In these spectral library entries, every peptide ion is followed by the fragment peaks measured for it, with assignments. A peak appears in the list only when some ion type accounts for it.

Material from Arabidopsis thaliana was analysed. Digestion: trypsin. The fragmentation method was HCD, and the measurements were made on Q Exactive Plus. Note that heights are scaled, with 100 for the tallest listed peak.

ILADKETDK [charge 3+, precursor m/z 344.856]
102.055 28 Imm-E
129.102 100 y1-H2O+
130.086 34 y1-NH3+
147.112 36 y1+
199.180 21 a2+
245.112 7 y2-NH3+
262.139 9 y2+
310.665 7 y5++
363.185 18 y3+
368.179 8 y6++
403.698 10 y7++
474.219 16 y4-H2O+
492.231 16 y4+
620.329 11 y5+
735.347 14 y6+
806.386 12 y7+
Chance of being right: 99%

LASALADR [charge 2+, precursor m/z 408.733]
112.087 13 Imm-R-NH3
157.134 59 a2+
158.092 19 y1-NH3+
175.119 100 y1+
185.129 27 b2+
254.149 9 b3-H2O+
272.161 9 b3+
273.120 9 y2-NH3+
344.159 9 y3-NH3+
361.184 17 y3+
474.266 21 y4+
545.303 12 y5+
632.336 62 y6+
703.375 27 y7+
Chance of being right: 99%

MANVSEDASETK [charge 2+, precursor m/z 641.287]
102.055 15 Imm-E
104.053 93 Imm-M
129.102 36 y1-H2O+
130.086 11 y1-NH3+
147.113 22 y1+
158.092 10 AN-CO internal
175.090 84 a2+
185.071 72 b2-H2O+
186.088 16 AN internal
186.123 54 NV-CO internal
203.085 56 b2+
214.118 14 NV internal
217.081 22 SE internal
248.160 40 y2+
317.127 77 b3+
332.110 13 SED internal
359.193 13 y3-H2O+
377.202 12 y3+
403.145 19 SEDA internal
464.236 31 y4+
535.271 27 y5+
650.295 20 y6+
779.335 24 y7+
848.360 13 y8-H2O+
866.371 100 y8+
965.433 17 y9+
Chance of being right: 99%

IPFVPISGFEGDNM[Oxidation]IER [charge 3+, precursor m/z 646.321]
102.055 13 Imm-E
120.081 100 Imm-F
145.061 3 SG internal
158.092 2 y1-NH3+
169.133 3 VP-CO internal
175.119 24 y1+
177.102 10 GF-CO internal
183.149 14 a2+
197.128 3 VP internal
201.123 3 IS internal
205.097 3 GF internal
211.144 13 b2+
217.133 6 PF-CO internal
245.128 19 PF internal
249.123 4 FE-CO internal
277.117 4 FE internal
280.165 4 PIS-H2O internal
298.176 4 PIS internal
304.161 11 y2+
344.196 20 PFV internal
355.197 7 PISG internal
358.211 10 b3+
417.245 9 y3+
429.285 7 a4+
457.280 14 b4+
500.284 3 y4-CH4SO+
502.263 3 PISGF internal
554.331 7 b5+
564.281 3 y4+
614.324 14 y5-CH4SO+
631.304 2 PISGFE internal
667.417 3 b6+
678.322 5 y5+
729.352 5 y6-CH4SO+
786.372 23 y7-CH4SO+
811.470 6 b8+
850.370 13 y7+
915.415 10 y8-CH4SO+
979.404 5 y8+
Chance of being right: 99%